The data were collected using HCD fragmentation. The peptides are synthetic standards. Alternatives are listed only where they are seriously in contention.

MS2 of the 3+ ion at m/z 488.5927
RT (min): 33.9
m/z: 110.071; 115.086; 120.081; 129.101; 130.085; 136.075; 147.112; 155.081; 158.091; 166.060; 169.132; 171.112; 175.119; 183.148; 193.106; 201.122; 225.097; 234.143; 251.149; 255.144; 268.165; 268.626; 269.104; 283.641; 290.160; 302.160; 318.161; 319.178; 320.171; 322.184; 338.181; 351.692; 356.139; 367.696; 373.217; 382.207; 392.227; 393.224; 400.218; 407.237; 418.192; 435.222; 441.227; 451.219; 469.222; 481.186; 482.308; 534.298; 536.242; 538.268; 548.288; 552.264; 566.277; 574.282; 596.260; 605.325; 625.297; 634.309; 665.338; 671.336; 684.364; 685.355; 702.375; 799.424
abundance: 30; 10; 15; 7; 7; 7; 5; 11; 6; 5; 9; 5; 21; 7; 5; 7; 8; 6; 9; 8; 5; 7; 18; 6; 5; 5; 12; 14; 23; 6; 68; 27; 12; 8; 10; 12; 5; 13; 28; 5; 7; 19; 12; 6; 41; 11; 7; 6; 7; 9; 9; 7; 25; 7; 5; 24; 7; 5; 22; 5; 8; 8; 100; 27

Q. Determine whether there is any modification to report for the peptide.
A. No, none.

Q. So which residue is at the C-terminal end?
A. Lysine, i.e. K.

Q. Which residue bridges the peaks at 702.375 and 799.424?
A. Measured gap 97.049 versus residue mass 97.053: a match to proline (P).

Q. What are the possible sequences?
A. LSHMPVPPGLNSSK
Confidence: 0.99

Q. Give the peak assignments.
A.
| m/z | ion |
|---|---|
| 147.112 | y1 |
| 234.143 | y2 |
| 435.222 | y4 |
| 605.325 | y6 |
| 702.375 | y7 |
| 351.692 | y7++ |
| 799.424 | y8 |
| 400.218 | y8++ |
| 201.122 | b2 |
| 338.181 | b3 |
| 469.222 | b4 |
| 566.277 | b5 |
| 283.641 | b5++ |
| 665.338 | b6 |
| 129.101 | y1-H2O |
| 130.085 | y1-NH3 |
| 418.192 | y4-NH3 |
| 684.364 | y7-H2O |
| 685.355 | y7-NH3 |
| 320.171 | b3-H2O |
| 441.227 | a4 |
| 155.081 | PG internal |
| 171.112 | GL internal |
| 225.097 | SH internal |
| 268.165 | PGL internal |
| 269.104 | HM internal |
| 356.139 | SHM internal |
| 382.207 | PGLN internal |
| 110.071 | immonium H |